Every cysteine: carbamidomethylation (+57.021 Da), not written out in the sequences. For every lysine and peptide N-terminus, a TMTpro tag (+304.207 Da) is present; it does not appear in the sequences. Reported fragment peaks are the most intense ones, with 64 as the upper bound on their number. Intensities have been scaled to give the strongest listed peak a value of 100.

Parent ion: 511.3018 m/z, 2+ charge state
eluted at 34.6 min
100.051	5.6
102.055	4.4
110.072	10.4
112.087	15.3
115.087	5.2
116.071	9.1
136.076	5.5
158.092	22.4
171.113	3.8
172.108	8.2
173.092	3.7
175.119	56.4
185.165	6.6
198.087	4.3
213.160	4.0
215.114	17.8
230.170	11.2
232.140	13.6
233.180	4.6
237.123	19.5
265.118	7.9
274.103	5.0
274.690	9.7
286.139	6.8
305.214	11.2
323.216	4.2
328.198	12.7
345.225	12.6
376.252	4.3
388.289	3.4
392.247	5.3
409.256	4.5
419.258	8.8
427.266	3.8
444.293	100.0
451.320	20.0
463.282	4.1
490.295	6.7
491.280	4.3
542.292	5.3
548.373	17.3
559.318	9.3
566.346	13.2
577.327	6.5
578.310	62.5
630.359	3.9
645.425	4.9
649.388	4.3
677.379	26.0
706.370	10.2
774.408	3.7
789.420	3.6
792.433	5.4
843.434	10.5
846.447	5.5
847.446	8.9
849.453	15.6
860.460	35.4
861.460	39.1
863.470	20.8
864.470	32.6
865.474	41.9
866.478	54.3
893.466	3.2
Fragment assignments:
  112.087 imm(R-NH3)
  158.092 y1-NH3
  175.119 y1
  215.114 y2-NH3
  232.140 y2
  286.139 internal ADV
  305.214 intact tag
  328.198 y3-NH3
  345.225 y3
  392.247 b1
  427.266 y4-NH3
  444.293 y4
  463.282 b2
  542.292 y5-NH3
  559.318 y5
  578.310 b3
  630.359 y6
  649.388 a4
  677.379 b4
Ranked matches:
  SADVLGR - confident
Modified residues: only the fixed ones; Error: +0.2 ppm; Matched intensity: 43%; Backbone bonds with an ion: 6 of 6; Protein: T-complex protein 1 subunit eta (CCT7, Q99832); Precursor neutral mass: 1020.589 Da

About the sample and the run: organism=Homo sapiens. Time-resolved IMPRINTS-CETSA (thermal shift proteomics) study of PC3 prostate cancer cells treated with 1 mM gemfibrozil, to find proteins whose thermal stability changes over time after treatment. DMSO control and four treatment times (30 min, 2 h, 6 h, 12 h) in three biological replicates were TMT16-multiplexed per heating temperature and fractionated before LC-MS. Sample conditions: strain: PC3; fraction: 5. The protease here was trypsin. The mass spectrometer used was Q Exactive, with HCD as the fragmentation method.